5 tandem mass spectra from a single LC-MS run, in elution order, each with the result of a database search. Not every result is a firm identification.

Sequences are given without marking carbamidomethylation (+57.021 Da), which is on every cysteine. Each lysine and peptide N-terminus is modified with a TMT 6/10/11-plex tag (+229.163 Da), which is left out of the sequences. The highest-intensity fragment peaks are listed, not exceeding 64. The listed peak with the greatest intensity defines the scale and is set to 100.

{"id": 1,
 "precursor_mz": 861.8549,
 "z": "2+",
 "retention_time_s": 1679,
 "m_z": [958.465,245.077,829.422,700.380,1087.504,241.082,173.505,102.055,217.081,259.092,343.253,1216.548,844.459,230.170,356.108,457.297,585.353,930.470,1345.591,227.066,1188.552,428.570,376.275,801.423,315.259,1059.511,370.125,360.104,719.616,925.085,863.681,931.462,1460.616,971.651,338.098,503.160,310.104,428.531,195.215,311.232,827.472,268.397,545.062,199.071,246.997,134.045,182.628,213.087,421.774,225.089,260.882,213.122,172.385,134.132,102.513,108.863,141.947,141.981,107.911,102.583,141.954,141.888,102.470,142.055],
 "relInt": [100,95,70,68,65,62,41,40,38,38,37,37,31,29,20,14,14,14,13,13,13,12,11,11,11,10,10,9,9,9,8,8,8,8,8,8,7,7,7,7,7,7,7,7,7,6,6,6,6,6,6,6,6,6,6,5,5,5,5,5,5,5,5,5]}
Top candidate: INQDEEEEEDED (99%)
Precursor error: -0.1 ppm
Cleavages seen: 11 of 11
Source protein: Large ribosomal subunit protein eL22 (RPL22, P35268)
Identified fragments: 102.055: E immonium, 134.045: y1, 230.170: cleaved tag, 241.082: int EE-H2O, 245.077: y2-H2O, 259.092: int EE, 315.259: a1, 343.253: b1, 360.104: y3-H2O, 457.297: b2, 503.160: int DEEE, 585.353: b3, 700.380: b4, 801.423: a5, 829.422: b5, 930.470: a6, 958.465: b6, 1059.511: a7, 1087.504: b7, 1188.552: a8, 1216.548: b8, 1345.591: b9, 1460.616: b10

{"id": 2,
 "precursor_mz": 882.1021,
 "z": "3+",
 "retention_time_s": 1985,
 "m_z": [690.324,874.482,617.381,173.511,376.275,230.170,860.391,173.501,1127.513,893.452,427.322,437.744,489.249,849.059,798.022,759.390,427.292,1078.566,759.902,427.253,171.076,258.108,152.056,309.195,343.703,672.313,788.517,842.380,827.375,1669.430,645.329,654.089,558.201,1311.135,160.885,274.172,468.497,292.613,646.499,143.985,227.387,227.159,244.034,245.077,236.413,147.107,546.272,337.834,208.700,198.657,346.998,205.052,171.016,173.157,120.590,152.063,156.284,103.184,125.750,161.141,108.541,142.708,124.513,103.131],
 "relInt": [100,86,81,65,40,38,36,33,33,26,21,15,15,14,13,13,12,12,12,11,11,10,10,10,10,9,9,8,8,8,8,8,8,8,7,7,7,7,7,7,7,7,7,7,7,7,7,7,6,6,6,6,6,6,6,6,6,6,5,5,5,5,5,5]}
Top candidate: no reliable match

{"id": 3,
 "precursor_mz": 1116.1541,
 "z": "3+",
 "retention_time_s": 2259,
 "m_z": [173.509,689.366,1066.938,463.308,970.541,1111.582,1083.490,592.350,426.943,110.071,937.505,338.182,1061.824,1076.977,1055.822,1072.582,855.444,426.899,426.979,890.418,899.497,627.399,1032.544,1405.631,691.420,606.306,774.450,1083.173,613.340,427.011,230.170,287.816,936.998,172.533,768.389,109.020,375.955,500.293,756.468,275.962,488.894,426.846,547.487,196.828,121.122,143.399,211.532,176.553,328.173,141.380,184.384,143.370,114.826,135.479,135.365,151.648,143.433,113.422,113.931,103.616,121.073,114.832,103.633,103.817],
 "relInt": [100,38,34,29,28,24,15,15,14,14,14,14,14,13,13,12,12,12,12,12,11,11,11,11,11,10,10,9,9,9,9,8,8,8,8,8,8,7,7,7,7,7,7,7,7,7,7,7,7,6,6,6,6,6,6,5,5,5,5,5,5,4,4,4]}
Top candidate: ETQTPLAT(ph)HQ(deam)SEEDEEDEEM(ox)VESK (65%)
Identified fragments: 110.071: H immonium, 230.170: cleaved tag, 463.308: y2, 592.350: y3, 689.366: b4, 691.420: y4, 774.450: y5-CH4SO, 890.418: b14-H3PO4²⁺, 899.497: b6, 970.541: b7, 1032.544: y7-CH4SO, 1076.977: b17-H3PO4²⁺, 1083.490: parent-H3PO4³⁺

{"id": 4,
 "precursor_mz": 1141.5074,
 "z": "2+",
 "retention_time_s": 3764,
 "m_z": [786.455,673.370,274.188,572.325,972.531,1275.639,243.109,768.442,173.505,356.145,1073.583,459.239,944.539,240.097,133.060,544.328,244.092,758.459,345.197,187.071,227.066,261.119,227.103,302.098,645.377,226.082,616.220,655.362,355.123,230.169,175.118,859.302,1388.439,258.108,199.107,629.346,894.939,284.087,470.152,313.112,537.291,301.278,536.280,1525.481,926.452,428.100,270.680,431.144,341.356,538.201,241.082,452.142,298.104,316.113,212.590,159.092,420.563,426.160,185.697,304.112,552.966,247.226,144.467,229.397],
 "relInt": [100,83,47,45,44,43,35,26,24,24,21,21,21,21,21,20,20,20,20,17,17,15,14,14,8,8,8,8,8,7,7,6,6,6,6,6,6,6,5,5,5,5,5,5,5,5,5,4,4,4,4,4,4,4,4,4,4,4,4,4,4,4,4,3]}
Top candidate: DNLTLWTSDMQGDGEEQN (99%)
Precursor error: -0.2 ppm
Cleavages seen: 10 of 17
Source protein: 14-3-3 protein epsilon (YWHAE, P62258)
Identified fragments: 133.060: y1, 159.092: W immonium, 187.071: int GE, 230.169: cleaved tag, 240.097: int EQ-H2O, 243.109: y2-H2O, 244.092: y2-NH3, 258.108: int EQ, 261.119: y2, 284.087: int DGE-H2O, 298.104: int GEE-H2O, 302.098: int DGE, 304.112: int TSD, 316.113: int GEE, 345.197: b1, 431.144: int DGEE, 459.239: b2, 544.328: a3, 572.325: b3, 645.377: a4, 655.362: b4-H2O, 673.370: b4, 758.459: a5, 768.442: b5-H2O, 786.455: b5, 859.302: y8-NH3, 944.539: a6, 972.531: b6, 1073.583: b7, 1275.639: b9

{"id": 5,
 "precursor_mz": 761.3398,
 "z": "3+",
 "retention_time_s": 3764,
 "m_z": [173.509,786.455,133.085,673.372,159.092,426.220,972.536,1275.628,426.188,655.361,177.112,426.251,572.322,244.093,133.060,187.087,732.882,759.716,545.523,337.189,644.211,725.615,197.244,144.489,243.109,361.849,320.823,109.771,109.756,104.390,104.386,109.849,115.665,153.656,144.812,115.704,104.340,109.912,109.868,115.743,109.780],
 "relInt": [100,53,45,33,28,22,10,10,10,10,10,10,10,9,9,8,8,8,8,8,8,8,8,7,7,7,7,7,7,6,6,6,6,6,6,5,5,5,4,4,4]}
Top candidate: DNLTLWTSDMQGDGEEQN (90%)
Precursor error: -1.4 ppm
Cleavages seen: 6 of 17
Source protein: 14-3-3 protein epsilon (YWHAE, P62258)
Identified fragments: 133.060: y1, 159.092: W immonium, 243.109: y2-H2O, 244.093: y2-NH3, 572.322: b3, 655.361: b4-H2O, 673.372: b4, 786.455: b5, 972.536: b6, 1275.628: b9

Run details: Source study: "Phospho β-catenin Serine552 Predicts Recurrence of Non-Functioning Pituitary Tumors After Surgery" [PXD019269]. The sample was prepared from Homo sapiens. Phosphoproteomic comparison of non-functioning pituitary neuroendocrine tumours grouped as non-invasive/non-recurrent, invasive and recurrent, aiming to find phosphorylation markers of recurrence after surgery. Tumour lysates were pooled per subgroup, TMT 4-plex labelled, combined, fractionated into 12 fractions and each fraction run in duplicate. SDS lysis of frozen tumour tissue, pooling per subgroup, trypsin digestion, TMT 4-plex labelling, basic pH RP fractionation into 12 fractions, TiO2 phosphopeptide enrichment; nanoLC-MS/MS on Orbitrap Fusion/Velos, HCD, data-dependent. Sample conditions: material: pituitary tumour tissue; clinical group: non-functioning pituitary tumour; extract: TiO2 phosphopeptide enrichment; tmt channels: non-invasive/non-recurrent (126), invasive (127, 129), recurrent (130); fraction: bRPLC fraction 1. The proteins were cleaved with trypsin. The method of fragmentation was HCD.